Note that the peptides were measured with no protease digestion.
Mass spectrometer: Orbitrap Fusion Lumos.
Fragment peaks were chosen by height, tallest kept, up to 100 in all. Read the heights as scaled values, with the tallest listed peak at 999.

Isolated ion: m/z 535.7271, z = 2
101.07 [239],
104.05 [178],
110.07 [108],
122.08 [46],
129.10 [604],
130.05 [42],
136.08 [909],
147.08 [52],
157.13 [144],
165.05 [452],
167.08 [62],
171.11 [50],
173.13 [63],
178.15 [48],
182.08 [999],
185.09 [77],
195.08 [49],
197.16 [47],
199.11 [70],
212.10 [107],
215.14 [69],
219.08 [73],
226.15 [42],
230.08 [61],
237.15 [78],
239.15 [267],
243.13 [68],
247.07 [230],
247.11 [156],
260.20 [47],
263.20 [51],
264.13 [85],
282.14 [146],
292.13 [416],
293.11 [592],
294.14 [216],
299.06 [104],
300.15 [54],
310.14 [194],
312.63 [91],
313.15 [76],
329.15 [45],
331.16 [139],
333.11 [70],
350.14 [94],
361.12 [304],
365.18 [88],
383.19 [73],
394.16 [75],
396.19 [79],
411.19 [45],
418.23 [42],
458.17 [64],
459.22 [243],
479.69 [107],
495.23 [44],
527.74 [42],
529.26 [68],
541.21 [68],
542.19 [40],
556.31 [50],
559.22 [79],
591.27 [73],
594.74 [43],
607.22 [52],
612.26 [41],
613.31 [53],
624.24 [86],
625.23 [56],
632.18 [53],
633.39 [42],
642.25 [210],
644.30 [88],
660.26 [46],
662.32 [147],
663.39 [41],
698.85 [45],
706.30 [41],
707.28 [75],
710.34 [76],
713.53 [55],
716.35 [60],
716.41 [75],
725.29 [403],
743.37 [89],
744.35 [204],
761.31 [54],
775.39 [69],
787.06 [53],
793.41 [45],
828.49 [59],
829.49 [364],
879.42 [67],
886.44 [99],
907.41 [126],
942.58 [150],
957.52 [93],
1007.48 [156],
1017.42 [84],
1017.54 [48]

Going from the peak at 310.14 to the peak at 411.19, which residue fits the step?
That is a gap of 101.05, so it matches threonine (T) (residue mass 101.05).

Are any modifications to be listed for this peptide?
None.

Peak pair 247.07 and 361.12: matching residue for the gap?
A residue mass of 114.04, that of asparagine (N), matches the observed gap of 114.05.

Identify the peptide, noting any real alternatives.
MDNPTTTQY
Confidence: very high

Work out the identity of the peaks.
y1 182.08; Imm-Y 136.08; y2-NH3 293.11; y2-H2O 292.13; b3 361.12; Imm-Q 101.07; b2 247.07; b6-H2O 642.25; y2 310.14; Imm-M 104.05; int PTT-H2O 282.14; b5 559.22; y6 710.34; int NPT 313.15; y3-NH3 394.16; a2 219.08; b5-H2O 541.21; int PTTTQ 529.26; b4 458.17; int PTT 300.15; b7 761.31; b6 660.26; y3 411.19; b5-NH3 542.19